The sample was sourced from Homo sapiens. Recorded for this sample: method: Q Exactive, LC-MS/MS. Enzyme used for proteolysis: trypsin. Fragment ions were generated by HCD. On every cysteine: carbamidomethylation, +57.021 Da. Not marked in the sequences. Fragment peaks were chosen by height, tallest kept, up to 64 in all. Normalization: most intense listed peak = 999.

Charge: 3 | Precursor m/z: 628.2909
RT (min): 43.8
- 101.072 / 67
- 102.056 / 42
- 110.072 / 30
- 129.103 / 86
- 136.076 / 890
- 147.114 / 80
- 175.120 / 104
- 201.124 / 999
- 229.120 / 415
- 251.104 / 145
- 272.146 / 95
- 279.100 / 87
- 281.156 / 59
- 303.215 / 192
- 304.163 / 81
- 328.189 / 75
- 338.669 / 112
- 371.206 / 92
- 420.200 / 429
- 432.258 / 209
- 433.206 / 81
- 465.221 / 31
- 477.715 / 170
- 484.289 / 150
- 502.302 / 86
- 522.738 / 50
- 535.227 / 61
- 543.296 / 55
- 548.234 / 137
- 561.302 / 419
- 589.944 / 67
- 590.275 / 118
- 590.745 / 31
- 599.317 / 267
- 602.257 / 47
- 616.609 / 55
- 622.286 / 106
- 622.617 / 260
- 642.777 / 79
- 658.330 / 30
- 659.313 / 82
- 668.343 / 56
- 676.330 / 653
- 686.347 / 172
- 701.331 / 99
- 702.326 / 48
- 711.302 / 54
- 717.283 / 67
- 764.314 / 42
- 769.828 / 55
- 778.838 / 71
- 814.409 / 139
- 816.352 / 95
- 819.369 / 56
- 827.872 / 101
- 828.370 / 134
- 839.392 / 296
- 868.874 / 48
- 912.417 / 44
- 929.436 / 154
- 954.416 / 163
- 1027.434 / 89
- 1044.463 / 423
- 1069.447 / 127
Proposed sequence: DLVRN(+0.98)SQDDYDEERK
Confidence: confident
Molecular formula: C76H119N23O33
Share of listed intensity explained: 87%
Backbone bonds with an ion: 14 of 14
Protein's organism: Homo sapiens
Measured neutral mass: 1881.851 Da
Order taken from the database: none
Explained peaks: [(101.072, "immonium Q"), (102.056, "immonium E"), (129.103, "y1-H2O"), (136.076, "immonium Y"), (147.114, "y1"), (201.124, "a2"), (229.120, "b2"), (251.104, "DY-CO internal"), (272.146, "y4-H2O²⁺"), (279.100, "DY internal"), (281.156, "y4²⁺"), (303.215, "y2"), (328.189, "b3"), (338.669, "y5²⁺"), (371.206, "VRN(+0.98) internal"), (420.200, "y6²⁺"), (432.258, "y3"), (465.221, "b8²⁺"), (477.715, "y7²⁺"), (484.289, "b4"), (522.738, "b9²⁺"), (535.227, "y8²⁺"), (543.296, "y4-H2O"), (561.302, "y4"), (589.944, "y14³⁺"), (590.275, "y14³⁺ M+1"), (590.745, "y9-NH3²⁺"), (599.317, "b5"), (622.286, "precursor-H2O³⁺"), (622.617, "precursor-NH3³⁺"), (642.777, "y10²⁺"), (668.343, "b6-H2O"), (676.330, "y5"), (686.347, "b6"), (769.828, "y12-NH3²⁺"), (814.409, "b7"), (827.872, "y13²⁺"), (828.370, "y13²⁺ M+1"), (839.392, "y6"), (868.874, "b14²⁺"), (912.417, "b8-NH3"), (929.436, "b8"), (954.416, "y7"), (1027.434, "b9-NH3"), (1044.463, "b9"), (1069.447, "y8")]